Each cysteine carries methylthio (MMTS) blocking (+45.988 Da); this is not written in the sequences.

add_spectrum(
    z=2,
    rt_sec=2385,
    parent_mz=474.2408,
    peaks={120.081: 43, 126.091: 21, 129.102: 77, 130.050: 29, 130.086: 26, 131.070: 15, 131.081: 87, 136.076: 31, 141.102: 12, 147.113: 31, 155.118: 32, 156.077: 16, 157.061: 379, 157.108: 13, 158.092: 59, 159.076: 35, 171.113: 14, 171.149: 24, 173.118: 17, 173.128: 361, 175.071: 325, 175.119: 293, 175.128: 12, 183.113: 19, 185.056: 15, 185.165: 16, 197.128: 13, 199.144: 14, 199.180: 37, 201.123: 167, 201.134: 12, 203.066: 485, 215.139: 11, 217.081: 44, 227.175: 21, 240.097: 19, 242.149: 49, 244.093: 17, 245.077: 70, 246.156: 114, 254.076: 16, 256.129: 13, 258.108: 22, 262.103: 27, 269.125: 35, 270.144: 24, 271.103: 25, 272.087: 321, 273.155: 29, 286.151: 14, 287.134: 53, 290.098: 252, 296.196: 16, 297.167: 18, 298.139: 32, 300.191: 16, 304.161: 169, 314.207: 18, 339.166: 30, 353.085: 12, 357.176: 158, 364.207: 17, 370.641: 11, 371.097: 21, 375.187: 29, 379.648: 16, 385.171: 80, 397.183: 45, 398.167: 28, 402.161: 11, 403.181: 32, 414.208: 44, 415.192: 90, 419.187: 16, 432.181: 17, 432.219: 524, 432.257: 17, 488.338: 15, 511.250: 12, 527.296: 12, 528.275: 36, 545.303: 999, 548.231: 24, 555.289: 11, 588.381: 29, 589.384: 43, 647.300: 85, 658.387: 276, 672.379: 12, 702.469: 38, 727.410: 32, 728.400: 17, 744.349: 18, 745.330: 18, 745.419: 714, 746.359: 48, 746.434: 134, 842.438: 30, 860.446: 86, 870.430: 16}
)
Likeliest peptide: SDSLIQER
Est. probability: 0.99
Molecular formula: C38H66N12O16 | Precursor mass error: -5.2 ppm | Explained intensity: 72% | Cleavages seen: 7 of 7 | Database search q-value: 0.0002 | Protein match: Uncharacterized protein (AXG93_4225s1010, A0A176WRP2) | Residues: 1032-1039 | Observed mass: 946.467 Da | Specificity: one end was not made by the enzyme | Residues whose order the peaks leave open: none
Fragment matches:
- 545.30: y4
- 745.42: y6
- 432.22: y3
- 203.07: b2
- 173.13: SL-28 internal
- 175.07: a2
- 272.09: b3-18
- 175.12: y1
- 658.39: y5
- 290.10: b3
- 304.16: y2
- 201.12: SL internal
- 415.19: y3-17
- 860.45: y7
- 385.17: b4-18
- 158.09: y1-17
- 287.13: y2-17
- 242.15: IQ internal
- 414.21: y3-18
- 199.18: LI-28 internal
- 528.28: y4-17
- 727.41: y6-18
- 403.18: b4
- 842.44: y7-18
- 375.19: a4
- 273.16: y4^2
- 262.10: a3
- 258.11: QE internal
- 227.18: LI internal
- 183.11: SL-18 internal
- 240.10: QE-18 internal
- 314.21: SLI internal
- 728.40: y6-17
- 364.21: y6-18^2
- 296.20: SLI-18 internal
- 185.06: b2-18
- 286.15: y2-18
- 157.11: y1-18
- 527.30: y4-18

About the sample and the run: Species of origin: Marchantia polymorpha. Digestion: trypsin. The measurements used Orbitrap Exploris 480 as the mass spectrometer and HCD for fragmentation.